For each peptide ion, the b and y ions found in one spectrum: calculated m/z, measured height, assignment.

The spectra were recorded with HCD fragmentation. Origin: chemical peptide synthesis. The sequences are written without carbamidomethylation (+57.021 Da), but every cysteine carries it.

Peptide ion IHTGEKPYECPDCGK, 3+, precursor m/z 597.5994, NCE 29
147.113 120 y1
204.134 100 y2
251.150 699 b2
288.626 20 y5(2+)
352.198 80 b3
364.165 270 y3
368.641 20 y6(2+)
479.192 30 y4
528.261 20 b9(2+)
538.262 40 b5
563.221 180 y9(2+)
576.245 340 y5
608.277 40 b10(2+)
627.268 130 y10(2+)
691.789 30 y11(2+)
714.317 50 b12(2+)
720.300 190 y12(2+)
736.275 190 y6
770.824 999 y13(2+)
839.353 90 y14(2+)
865.318 110 y7
1028.381 70 y8
1125.434 400 y9

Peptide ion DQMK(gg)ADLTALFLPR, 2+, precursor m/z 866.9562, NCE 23
244.093 270 b2
272.172 899 y2
375.133 150 b3
385.256 819 y3
532.324 559 y4
617.271 519 b4
645.408 260 y5
679.893 360 y11(2+)
688.308 310 b5
716.445 320 y6
745.413 969 y12(2+)
803.335 140 b6
809.443 310 y13(2+)
817.493 589 y7
916.419 210 b7
930.577 280 y8
1017.467 160 b8
1045.604 599 y9
1088.504 180 b9
1116.641 999 y10
1201.588 230 b10
1348.657 380 b11
1358.779 190 y11
1461.741 420 b12
1489.820 70 y12

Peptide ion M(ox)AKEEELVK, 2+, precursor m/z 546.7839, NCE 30
147.113 999 y1
219.080 299 b2
246.181 505 y2
359.265 155 y3
424.197 175 b7(2+)
437.748 340 y7(2+)
617.350 216 y5
734.303 762 b6
746.393 865 y6
847.387 803 b7
874.488 422 y7
946.455 381 b8

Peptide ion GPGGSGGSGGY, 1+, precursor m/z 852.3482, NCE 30
212.103 320 b3
269.124 350 b4
356.156 509 b5
413.178 739 b6
470.199 290 b7
557.231 999 b8
614.253 849 b9
795.327 240 y10